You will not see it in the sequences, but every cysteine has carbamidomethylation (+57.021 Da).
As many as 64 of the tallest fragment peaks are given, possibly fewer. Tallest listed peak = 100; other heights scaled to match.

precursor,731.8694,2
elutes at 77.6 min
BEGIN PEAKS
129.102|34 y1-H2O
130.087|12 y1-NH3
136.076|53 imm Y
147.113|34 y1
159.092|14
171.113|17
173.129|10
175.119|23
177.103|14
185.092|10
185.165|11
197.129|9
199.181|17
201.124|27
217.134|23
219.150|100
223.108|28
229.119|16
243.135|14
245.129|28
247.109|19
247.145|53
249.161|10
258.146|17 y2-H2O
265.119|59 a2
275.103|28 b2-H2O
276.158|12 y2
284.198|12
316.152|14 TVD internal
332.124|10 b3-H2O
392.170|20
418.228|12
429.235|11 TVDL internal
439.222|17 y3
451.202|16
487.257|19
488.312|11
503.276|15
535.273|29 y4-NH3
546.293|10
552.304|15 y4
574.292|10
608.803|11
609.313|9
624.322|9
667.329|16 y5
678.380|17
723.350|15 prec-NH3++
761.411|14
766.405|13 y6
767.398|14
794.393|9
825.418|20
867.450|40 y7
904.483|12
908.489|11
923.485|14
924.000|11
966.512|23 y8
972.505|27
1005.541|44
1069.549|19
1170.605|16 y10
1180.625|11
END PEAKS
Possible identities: {"EYGFVTVDLYEK": "90%"}
Modifications: none; Elemental formula: C69H99N13O22; Monoisotopic mass: 1461.7028 Da; Explained intensity: 36%; Backbone bonds with an ion: 9 of 11; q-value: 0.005

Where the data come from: Digestion protease: trypsin. Instrument | Orbitrap Fusion Lumos.